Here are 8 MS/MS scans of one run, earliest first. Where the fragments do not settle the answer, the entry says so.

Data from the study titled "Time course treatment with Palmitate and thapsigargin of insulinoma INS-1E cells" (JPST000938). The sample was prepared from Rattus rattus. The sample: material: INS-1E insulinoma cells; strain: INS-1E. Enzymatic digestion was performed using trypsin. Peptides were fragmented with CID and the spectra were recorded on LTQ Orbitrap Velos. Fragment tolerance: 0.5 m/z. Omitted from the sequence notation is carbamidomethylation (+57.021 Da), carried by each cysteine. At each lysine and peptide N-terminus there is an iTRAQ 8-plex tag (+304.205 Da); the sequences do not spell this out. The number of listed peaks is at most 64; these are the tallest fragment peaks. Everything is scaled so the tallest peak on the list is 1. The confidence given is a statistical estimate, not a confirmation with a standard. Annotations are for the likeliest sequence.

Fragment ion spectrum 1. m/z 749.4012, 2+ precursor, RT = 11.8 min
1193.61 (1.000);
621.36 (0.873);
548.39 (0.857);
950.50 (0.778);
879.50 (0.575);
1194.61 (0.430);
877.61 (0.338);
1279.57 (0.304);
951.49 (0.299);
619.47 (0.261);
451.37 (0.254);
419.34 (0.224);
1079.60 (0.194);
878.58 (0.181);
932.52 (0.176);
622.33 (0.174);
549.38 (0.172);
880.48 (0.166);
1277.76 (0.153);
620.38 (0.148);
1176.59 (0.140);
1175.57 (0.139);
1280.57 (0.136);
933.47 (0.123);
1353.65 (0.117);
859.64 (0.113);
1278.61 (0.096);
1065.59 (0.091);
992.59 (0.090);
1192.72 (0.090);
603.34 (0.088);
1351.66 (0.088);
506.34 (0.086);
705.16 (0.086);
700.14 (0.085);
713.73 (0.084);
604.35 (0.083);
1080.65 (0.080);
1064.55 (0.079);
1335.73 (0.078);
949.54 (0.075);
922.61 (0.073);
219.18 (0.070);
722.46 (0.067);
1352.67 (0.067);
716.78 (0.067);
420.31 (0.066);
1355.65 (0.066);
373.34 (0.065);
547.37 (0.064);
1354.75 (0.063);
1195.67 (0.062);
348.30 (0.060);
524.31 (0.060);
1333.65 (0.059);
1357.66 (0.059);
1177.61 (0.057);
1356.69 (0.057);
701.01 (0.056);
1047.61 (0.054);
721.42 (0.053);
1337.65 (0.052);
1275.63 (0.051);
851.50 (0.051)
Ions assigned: 419.34 is b1 | 420.31 is b1 isotope | 451.37 is y1 | 506.34 is b2 | 548.39 is y2 | 549.38 is y2 isotope | 603.34 is b3-H2O | 619.47 is y3 | 621.36 is b3 | 622.33 is b3 isotope | 722.46 is a4 | 851.50 is a5 | 877.61 is y5 | 878.58 is y5 isotope | 879.50 is b5 | 880.48 is b5 isotope | 932.52 is b6-H2O | 950.50 is b6 | 951.49 is b6 isotope | 992.59 is y6 | 1047.61 is b7 | 1079.60 is y7 | 1080.65 is y7 isotope
ID: NSDEEAPK - 0.90

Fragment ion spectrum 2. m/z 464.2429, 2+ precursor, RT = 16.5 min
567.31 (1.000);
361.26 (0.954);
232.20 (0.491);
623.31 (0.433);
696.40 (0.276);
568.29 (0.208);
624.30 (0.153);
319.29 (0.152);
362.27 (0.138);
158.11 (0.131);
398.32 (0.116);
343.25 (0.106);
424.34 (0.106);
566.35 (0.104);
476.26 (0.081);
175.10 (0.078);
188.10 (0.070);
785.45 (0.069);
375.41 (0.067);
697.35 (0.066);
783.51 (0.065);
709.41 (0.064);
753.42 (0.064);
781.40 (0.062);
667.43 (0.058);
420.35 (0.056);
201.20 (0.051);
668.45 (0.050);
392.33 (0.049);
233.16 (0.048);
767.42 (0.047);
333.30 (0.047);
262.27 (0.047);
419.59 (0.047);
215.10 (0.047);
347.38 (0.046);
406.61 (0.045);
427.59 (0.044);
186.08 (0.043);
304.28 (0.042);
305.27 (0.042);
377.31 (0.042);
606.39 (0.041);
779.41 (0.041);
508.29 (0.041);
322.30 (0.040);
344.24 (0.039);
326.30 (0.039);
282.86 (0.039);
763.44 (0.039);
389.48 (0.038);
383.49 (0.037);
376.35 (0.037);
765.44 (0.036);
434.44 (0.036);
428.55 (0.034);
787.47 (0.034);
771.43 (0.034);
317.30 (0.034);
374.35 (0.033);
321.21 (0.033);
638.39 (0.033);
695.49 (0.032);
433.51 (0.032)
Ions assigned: none
ID: unassigned

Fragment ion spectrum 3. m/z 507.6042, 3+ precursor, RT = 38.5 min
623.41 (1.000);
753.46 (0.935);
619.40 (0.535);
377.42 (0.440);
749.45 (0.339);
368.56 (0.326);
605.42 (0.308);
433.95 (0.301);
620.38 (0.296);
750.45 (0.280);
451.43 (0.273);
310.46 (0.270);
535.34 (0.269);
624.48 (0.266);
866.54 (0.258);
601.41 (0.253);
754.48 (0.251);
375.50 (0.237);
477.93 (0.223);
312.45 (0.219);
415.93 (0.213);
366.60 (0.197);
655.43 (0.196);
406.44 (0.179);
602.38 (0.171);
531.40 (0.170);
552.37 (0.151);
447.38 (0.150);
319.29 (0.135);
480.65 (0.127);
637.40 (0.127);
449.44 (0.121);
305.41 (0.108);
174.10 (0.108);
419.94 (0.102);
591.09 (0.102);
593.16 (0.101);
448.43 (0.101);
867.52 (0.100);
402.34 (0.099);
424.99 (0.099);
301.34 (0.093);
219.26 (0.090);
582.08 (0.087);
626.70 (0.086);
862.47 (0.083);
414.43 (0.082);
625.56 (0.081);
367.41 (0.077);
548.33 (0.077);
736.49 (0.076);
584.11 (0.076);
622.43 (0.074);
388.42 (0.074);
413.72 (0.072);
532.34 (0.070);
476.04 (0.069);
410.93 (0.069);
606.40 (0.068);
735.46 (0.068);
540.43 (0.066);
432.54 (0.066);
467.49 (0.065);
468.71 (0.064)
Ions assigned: none
ID: unknown

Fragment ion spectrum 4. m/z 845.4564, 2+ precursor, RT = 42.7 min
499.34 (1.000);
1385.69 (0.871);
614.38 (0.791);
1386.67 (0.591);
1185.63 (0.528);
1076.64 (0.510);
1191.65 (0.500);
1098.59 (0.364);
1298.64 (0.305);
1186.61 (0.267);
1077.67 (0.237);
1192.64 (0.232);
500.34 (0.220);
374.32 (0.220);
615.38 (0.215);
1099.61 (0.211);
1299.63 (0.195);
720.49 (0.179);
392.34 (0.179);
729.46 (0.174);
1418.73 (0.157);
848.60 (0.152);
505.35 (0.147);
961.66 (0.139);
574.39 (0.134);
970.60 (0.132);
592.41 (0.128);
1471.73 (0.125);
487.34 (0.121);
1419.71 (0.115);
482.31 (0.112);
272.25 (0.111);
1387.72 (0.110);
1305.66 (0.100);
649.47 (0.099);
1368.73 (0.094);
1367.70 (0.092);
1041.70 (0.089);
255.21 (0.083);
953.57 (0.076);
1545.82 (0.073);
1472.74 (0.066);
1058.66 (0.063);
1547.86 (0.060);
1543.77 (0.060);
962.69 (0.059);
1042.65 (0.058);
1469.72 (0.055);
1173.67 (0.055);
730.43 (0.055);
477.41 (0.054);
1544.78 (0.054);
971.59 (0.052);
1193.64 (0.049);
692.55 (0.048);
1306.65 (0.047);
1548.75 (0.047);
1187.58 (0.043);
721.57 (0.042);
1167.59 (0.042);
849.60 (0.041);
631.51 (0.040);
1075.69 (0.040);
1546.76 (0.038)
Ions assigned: none
ID: no confident match

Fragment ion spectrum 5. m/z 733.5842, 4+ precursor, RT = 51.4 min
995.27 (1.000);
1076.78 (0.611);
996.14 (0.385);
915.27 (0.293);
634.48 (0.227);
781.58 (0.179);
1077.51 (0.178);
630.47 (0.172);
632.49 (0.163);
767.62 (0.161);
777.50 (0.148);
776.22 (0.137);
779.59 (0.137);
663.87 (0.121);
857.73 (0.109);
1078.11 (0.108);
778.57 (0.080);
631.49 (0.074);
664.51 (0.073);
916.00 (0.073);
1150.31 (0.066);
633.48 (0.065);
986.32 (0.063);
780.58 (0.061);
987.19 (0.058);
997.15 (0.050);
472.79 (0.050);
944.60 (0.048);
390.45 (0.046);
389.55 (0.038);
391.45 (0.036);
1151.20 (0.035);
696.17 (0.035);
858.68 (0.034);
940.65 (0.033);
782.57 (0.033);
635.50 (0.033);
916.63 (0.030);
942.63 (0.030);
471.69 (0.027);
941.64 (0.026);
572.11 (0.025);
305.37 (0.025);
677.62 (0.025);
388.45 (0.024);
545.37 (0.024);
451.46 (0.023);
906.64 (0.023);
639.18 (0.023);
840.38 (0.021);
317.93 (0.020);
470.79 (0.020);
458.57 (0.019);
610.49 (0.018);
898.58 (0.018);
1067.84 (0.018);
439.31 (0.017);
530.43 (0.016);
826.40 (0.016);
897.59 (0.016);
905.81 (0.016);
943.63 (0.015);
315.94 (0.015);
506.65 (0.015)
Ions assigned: none
ID: unassigned

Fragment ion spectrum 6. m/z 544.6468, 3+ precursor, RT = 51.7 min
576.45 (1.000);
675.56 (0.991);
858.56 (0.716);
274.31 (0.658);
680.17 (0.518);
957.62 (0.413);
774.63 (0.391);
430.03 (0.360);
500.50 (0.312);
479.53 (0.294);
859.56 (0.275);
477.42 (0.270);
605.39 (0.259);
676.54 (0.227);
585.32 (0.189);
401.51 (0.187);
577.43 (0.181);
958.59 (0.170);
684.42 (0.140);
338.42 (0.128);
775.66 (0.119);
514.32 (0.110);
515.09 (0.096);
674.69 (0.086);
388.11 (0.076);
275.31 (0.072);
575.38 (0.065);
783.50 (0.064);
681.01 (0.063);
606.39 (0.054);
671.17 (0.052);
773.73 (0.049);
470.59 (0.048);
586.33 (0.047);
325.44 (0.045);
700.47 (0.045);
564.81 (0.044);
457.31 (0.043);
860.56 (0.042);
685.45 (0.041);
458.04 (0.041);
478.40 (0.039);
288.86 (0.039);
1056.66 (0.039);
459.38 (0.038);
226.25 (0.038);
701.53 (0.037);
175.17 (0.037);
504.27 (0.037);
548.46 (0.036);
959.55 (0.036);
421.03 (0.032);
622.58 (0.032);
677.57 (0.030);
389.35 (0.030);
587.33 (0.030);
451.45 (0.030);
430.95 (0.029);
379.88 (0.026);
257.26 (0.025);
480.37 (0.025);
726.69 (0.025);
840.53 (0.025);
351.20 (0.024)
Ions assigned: none
ID: no confident match

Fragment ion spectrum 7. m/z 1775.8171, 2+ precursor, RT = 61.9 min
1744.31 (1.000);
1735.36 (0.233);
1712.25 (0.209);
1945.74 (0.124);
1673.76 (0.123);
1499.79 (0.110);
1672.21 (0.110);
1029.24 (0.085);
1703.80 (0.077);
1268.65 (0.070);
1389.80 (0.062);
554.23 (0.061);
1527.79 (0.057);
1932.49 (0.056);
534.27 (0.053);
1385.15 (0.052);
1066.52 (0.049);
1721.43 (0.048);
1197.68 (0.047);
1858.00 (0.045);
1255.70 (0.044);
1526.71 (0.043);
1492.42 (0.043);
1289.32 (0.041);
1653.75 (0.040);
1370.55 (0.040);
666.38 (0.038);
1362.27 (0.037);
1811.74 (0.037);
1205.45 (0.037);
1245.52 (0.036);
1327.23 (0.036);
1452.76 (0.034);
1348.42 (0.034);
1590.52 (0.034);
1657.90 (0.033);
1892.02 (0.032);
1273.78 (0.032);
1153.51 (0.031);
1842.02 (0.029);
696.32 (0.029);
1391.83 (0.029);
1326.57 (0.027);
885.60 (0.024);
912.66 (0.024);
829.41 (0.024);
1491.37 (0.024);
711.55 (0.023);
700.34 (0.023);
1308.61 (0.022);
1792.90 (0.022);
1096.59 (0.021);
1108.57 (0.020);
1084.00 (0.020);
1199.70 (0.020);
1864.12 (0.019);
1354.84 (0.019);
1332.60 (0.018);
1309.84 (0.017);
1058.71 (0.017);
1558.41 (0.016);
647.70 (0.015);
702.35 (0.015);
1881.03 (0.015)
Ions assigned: none
ID: unassigned

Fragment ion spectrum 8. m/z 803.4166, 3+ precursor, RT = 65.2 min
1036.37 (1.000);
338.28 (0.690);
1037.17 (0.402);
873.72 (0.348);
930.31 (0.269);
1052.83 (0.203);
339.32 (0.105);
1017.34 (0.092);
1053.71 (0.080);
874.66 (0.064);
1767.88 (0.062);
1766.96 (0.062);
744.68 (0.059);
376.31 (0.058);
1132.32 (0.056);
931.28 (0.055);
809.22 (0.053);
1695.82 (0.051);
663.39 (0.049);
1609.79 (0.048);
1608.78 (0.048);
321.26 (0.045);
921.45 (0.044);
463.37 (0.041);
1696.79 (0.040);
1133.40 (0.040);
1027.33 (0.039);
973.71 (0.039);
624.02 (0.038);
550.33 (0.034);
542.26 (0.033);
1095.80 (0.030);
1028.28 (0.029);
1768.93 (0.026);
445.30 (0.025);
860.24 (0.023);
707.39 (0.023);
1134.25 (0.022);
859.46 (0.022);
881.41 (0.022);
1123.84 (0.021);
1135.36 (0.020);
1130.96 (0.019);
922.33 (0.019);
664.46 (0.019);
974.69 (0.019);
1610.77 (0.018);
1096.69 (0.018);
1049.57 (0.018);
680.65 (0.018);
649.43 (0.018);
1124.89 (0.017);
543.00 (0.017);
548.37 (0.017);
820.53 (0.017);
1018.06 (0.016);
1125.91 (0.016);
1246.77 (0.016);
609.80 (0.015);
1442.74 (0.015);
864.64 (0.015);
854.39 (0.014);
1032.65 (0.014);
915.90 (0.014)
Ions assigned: none
ID: none found